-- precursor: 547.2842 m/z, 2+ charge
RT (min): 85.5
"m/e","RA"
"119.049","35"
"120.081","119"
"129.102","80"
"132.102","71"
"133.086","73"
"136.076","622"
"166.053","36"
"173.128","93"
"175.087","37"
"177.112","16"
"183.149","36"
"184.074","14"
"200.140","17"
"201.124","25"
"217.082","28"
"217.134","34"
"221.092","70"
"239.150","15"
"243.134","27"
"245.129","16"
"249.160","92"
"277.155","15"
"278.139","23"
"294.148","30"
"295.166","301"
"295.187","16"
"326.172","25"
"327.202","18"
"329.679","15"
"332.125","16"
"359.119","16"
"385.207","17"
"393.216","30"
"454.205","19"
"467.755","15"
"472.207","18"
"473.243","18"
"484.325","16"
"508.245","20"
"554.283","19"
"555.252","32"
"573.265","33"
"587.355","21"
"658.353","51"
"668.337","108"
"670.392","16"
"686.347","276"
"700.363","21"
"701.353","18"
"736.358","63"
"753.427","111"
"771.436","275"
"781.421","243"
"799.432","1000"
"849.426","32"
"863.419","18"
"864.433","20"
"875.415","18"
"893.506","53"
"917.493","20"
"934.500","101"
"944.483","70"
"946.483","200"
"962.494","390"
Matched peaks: imm. F 120.081, y1 166.053, a2 217.134, b2 245.129, y2 294.148, y3 393.216, b4 473.243, y4 508.245, b6 701.353, y6 736.358, y7 849.426, y8 946.483
Peptide candidates:
  FPLDLDVKM(+15.99) - strong
Chemical formula: C50H80N10O15S | Explained intensity: 11% | Bonds covered: 8 of 8 | Stretches of unproven order: none

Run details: Derived from Homo sapiens. Experimental condition: material: primary tumor tissue (rectum); clinical group: rectum adenocarcinoma; extract: HLA class I peptides (W6/32 immunoprecipitation). No protease was added before measurement. Instrument used: Orbitrap Ascend.